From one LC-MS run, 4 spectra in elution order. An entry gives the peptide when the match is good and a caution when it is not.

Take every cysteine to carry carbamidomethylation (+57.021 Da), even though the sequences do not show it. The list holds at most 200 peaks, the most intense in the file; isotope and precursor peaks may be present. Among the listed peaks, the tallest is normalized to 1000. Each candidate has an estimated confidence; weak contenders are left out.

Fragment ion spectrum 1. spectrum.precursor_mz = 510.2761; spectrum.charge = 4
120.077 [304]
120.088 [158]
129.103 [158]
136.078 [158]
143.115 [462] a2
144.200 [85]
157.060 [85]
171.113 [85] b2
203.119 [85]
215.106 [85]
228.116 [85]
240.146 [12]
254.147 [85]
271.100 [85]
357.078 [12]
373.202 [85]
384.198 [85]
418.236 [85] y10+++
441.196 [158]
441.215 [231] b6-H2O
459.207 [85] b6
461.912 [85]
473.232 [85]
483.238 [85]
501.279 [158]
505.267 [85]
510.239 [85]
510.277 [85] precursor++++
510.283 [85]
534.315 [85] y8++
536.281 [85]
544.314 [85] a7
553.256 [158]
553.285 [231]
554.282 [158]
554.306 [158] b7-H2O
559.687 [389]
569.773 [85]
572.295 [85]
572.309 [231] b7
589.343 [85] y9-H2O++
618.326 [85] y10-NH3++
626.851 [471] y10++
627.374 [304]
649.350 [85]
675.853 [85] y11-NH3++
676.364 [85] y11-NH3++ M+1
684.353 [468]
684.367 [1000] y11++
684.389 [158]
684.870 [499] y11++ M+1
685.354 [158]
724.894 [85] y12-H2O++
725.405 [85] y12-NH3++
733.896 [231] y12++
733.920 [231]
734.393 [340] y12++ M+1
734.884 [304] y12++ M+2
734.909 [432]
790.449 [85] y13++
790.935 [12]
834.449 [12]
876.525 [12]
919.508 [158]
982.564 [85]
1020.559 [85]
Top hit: AVGGSSIVDGQLELMLHRR
Probability: 0.85
Runners-up: none
Formula: C86H148N28O27S | Explained intensity: 47% | Backbone bonds with an ion: 6 of 18 | Residues the ladder does not order: A1-V2, G3-S6, G10-Q11, L12-R19

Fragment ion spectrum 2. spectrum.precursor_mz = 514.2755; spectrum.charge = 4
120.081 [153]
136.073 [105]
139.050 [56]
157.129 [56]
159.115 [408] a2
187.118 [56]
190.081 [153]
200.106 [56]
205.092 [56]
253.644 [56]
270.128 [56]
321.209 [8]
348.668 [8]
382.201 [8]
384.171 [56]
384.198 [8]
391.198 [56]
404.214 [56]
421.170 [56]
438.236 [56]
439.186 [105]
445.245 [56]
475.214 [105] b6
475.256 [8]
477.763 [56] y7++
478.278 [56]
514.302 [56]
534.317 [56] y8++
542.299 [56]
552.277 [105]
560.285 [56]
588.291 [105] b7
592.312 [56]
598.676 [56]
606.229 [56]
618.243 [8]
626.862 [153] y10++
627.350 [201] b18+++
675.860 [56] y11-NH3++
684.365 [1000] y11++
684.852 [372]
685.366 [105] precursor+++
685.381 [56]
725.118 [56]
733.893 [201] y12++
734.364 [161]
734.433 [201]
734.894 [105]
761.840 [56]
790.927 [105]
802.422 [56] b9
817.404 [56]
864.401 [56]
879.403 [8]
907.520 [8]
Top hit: SVGGSSLVDGQIELMLHRR
Probability: 0.85
Runners-up: none
Formula: C86H148N28O28S | Explained intensity: 45% | Backbone bonds with an ion: 7 of 18 | Residues the ladder does not order: S1-S6, G10-Q11, E13-R18

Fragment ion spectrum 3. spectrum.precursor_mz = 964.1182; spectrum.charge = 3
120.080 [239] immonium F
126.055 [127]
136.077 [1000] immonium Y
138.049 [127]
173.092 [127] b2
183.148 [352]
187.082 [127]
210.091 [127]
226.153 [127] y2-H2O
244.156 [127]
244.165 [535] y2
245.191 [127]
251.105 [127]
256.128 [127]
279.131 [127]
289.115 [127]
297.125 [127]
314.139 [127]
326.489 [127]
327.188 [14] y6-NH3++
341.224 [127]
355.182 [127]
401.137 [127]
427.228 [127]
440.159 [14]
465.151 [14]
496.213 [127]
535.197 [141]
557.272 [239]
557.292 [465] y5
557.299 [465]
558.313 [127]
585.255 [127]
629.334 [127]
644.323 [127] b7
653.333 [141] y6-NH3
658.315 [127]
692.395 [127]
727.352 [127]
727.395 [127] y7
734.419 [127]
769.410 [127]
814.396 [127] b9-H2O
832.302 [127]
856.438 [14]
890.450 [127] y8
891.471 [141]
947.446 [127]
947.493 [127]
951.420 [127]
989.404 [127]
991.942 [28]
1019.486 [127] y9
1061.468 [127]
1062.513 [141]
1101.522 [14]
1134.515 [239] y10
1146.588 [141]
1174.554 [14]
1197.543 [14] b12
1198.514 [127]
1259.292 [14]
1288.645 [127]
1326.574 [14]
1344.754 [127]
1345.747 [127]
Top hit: TAGGPFISTSYDYDAPIDEYGLPSEPK
Probability: 0.90
Runners-up: none
Formula: C131H188N28O46 | Explained intensity: 36% | Backbone bonds with an ion: 9 of 26 | Residues the ladder does not order: T1-A2, G3-I7, S8-D12, Y13-I17, G21-L22, P23-E25, P26-K27

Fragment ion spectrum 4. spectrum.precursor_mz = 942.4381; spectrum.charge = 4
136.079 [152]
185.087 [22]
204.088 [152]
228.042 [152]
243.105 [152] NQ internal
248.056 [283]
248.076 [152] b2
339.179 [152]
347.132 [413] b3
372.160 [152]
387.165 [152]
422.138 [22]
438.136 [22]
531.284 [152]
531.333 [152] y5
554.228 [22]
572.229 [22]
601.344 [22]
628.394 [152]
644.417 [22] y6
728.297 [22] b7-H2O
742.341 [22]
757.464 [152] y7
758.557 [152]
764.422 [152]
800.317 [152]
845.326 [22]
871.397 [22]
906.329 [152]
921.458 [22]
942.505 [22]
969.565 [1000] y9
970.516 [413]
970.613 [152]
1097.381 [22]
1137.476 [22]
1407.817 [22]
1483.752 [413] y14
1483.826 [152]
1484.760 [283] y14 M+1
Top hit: SCVIDGNVASVMCSYNQVNGKPACADPDLLSGIVR
Probability: 0.60
Runners-up: none

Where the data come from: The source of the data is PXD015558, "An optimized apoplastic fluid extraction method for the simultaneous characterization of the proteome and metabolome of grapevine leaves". Sample source (organism): Vitis vinifera. Recorded for this sample: material: leaf apoplastic fluid; extract: apoplastic proteins, methanol/ammonium acetate precipitated, in-gel trypsin digest. The proteins had been digested by trypsin. The mass spectrometer was TripleTOF 6600.